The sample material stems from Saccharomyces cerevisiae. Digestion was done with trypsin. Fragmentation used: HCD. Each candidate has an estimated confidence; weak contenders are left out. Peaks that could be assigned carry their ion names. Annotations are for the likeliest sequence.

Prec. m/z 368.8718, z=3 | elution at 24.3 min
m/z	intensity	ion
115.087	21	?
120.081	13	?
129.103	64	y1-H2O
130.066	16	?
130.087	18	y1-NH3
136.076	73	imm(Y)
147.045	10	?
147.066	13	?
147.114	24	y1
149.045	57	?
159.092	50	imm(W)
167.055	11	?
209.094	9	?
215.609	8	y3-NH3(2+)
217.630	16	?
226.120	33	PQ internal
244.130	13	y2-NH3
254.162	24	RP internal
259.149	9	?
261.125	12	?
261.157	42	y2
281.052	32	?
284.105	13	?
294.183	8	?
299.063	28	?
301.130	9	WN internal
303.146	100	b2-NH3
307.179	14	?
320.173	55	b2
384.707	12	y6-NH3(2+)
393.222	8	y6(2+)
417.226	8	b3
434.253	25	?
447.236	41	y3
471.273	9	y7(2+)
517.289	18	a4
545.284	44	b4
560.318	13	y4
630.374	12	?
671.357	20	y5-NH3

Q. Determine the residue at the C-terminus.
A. Lysine [K].

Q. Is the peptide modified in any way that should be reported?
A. No, there is none to report.

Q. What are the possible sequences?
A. YRPQLWNK (99%)

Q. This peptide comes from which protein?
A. Probable oxidoreductase AIM17 (AIM17, P23180), residues 142 to 149.

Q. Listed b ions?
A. b2, b3 and b4.

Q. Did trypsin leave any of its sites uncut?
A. None present.